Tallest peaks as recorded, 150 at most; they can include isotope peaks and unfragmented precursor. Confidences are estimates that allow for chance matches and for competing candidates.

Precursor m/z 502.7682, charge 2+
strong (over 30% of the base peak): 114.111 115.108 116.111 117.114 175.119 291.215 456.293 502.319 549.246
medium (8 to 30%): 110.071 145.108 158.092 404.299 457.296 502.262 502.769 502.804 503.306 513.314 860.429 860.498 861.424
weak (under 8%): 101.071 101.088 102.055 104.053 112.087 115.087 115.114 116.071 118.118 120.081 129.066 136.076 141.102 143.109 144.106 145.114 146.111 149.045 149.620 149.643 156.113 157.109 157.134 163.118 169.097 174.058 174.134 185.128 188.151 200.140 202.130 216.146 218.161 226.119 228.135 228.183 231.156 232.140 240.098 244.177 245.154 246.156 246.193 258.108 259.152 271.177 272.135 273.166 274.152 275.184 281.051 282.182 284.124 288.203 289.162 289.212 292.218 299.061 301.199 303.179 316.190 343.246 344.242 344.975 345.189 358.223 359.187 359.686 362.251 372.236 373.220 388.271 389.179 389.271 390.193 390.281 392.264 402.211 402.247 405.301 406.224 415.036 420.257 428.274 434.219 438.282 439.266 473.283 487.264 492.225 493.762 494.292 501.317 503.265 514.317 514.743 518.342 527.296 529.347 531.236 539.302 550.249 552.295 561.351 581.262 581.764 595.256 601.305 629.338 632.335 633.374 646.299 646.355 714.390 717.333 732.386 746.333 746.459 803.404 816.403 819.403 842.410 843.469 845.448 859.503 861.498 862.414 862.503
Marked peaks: 104.053 (imm M), 112.087 (imm R-NH3), 114.111 (reporter), 115.108 (reporter), 115.114 (reporter), 116.111 (reporter), 117.114 (reporter), 118.118 (reporter 13C), 141.102 (int PA-CO), 145.108 (whole tag), 146.111 (whole tag 13C), 157.109 (y1-H2O), 157.134 (int AL-CO), 158.092 (y1-NH3), 169.097 (int PA), 174.134 (a1), 175.119 (y1), 185.128 (int AL), 202.130 (b1), 271.177 (y2-NH3), 275.184 (a2), 282.182 (int PAL), 284.124 (int DPA), 288.203 (y2), 303.179 (b2), 402.211 (y7++), 406.224 (a3), 434.219 (b3), 438.282 (y4-H2O), 439.266 (y4-NH3), 456.293 (y4), 457.296 (y4 13C), 493.762 (parent-H2O++), 502.769 (parent++), 531.236 (b4-H2O), 549.246 (b4), 550.249 (b4 13C), 646.299 (b5), 717.333 (b6), 803.404 (y7)
Ranking:
- [+144.1021]-GTMDPALR: almost certain, 98%
Modifications: an iTRAQ 4-plex tag on the N-terminus; Formula: C39[13C]3H73N12[15N]O13S; Monoisotopic mass: 1003.5243 Da; Mass error: -2.4 ppm; Bonds covered: 7 of 7; Source protein: Importin-7 (Ipo7, Q9EPL8); Protein positions: 12-19; Organism: Mus musculus; Precursor neutral mass: 1003.522 Da

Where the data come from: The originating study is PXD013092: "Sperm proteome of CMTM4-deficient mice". The material is from Mus musculus. Experimental condition: material: sperm; itraq mix: Cmtm4 knockout and wild type. The peptides result from digestion with trypsin. Run on Q Exactive.